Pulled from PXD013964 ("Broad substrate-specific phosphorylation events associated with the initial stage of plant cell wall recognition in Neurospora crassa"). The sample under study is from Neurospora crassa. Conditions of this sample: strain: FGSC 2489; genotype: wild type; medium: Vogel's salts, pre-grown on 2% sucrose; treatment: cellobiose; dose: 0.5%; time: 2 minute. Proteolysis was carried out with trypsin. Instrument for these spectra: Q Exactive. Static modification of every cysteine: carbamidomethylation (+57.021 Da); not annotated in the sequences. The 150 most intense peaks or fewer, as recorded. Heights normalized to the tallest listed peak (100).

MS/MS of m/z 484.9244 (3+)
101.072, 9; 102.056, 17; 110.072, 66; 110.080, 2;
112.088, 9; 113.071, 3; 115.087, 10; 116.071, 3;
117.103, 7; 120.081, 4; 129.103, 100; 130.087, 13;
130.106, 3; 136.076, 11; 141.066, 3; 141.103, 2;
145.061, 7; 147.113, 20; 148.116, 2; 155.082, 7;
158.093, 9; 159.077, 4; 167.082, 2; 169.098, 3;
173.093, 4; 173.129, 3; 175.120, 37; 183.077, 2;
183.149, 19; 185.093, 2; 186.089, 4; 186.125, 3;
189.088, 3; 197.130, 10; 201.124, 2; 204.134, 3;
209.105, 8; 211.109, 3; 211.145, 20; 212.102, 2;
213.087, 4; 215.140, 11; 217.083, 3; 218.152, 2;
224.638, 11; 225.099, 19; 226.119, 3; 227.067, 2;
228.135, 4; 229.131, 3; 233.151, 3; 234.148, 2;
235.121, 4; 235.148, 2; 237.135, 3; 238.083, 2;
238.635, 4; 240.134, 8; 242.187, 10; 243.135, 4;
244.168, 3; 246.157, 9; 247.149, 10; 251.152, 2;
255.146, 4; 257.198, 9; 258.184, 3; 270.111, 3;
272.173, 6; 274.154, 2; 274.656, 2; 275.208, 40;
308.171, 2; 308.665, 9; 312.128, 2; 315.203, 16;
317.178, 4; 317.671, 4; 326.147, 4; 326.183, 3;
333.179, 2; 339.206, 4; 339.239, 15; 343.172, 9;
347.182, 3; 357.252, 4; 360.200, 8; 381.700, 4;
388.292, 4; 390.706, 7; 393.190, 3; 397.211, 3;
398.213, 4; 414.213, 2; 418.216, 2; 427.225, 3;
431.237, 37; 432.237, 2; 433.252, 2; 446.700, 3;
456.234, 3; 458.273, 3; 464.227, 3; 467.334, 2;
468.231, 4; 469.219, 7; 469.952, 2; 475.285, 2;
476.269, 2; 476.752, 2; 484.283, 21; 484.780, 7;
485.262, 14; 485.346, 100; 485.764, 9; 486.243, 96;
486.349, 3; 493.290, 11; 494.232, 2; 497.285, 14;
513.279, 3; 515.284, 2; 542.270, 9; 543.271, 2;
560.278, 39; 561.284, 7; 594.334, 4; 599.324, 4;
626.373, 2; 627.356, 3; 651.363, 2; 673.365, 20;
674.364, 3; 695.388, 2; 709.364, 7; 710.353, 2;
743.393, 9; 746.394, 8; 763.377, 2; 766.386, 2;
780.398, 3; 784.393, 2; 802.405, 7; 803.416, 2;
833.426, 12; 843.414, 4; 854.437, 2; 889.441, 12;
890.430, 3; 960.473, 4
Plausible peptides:
1. KQVHASELEANAR (prob. 0.99)
Modifications: none
Error: +2.3 ppm
Share of listed intensity explained: 31%
Backbone bonds with an ion: 9 of 12
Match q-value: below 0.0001
Measured neutral mass: 1451.751 Da
Interpreted peaks: 101.072: immonium Q, 102.056: immonium E, 110.072: immonium H, 112.088: immonium R-17, 120.081: b2-18(2+), 158.093: y1-17, 175.120: y1, 229.131: y2-17, 238.635: b4-17(2+), 240.134: b2-17, 246.157: y2, 247.149: b4(2+), 274.154: b5-17(2+), 308.171: int VHA, 317.178: b6-18(2+), 317.671: b6-17(2+), 326.183: b6(2+), 339.206: b3-17, 343.172: y3-17, 360.200: y3, 381.700: b7-18(2+), 390.706: b7(2+), 393.190: y7-17(2+), 414.213: y4-17, 431.237: y4, 432.237: y4 13C, 475.285: b4-18, 476.269: b4-17, 493.290: b4, 542.270: y5-18, 543.271: y5-18 13C, 560.278: y5, 561.284: y5 13C, 651.363: b6, 673.365: y6, 674.364: y6 13C, 763.377: b7-17, 780.398: b7, 784.393: y7-18, 802.405: y7, 889.441: y8, 960.473: y9